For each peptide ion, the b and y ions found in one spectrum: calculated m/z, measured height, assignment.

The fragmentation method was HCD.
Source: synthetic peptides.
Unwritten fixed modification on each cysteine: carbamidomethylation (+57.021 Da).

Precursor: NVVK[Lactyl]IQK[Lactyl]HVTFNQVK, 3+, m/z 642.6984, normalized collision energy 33
214.1186 100.0 <b2>
856.9883 89.7 <y13++>
807.4541 88.1 <y12++>
736.3988 69.1 <y6>
972.5261 64.3 <y8>
707.3961 59.5 <y11++>
147.1128 51.6 <y1>
835.4672 44.5 <y7>
1172.6422 40.7 <y9>
1413.7849 29.6 <y11>
313.1870 28.1 <b3>
1300.7008 22.5 <y10>
650.8541 22.4 <y10++>
488.2827 20.5 <y4>
635.3511 19.7 <y5>
246.1812 19.4 <y2>
586.8248 16.1 <y9++>
374.2398 7.7 <y3>
513.3031 6.0 <b4>
486.7667 5.6 <y8++>
906.5225 5.0 <y14++>

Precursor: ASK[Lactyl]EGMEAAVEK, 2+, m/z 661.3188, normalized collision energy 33
834.4026 100.0 <y8>
963.4452 75.1 <y9>
276.1554 18.9 <y2>
147.1128 18.6 <y1>
375.2238 17.1 <y3>
446.2609 16.9 <y4>
646.3406 16.0 <y6>
517.2980 15.4 <y5>
359.1925 13.1 <b3>
582.2842 12.9 <y10++>
777.3811 8.4 <y7>
1163.5613 8.3 <y10>
159.0764 5.4 <b2>
488.2351 4.4 <b4>

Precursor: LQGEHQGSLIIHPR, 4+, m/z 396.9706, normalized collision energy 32
522.3147 100.0 <y4>
409.2306 76.6 <y3>
272.1717 72.2 <y2>
635.3987 30.5 <y5>
175.1190 27.1 <y1>
205.1190 25.8 <y3++>
448.5775 24.5 <y12+++>
386.5561 20.8 <y10+++>
261.6610 19.4 <y4++>
318.2030 14.6 <y5++>
242.1499 12.9 <b2>
446.7718 7.8 <y8++>
950.4690 6.5 <b9>
837.3849 5.7 <b8>
579.3306 5.5 <y10++>
510.8011 4.9 <y9++>
748.4828 4.2 <y6>
375.6801 3.5 <b7++>
419.1961 3.3 <b8++>
892.5363 3.0 <y8>
491.2637 3.0 <y13+++>
374.7451 2.7 <y6++>
347.1694 2.7 <b6++>
835.5148 2.5 <y7>
1063.5531 2.1 <b10>
299.1714 2.1 <b3>
438.5702 1.1 <b12+++>
136.5895 1.0 <y2++>
672.3625 0.8 <y12++>
693.3315 0.7 <b6>
429.5703 0.7 <y11+++>
1020.5949 0.5 <y9>
137.0817 0.4 <y3+++>
657.3517 0.3 <b12++>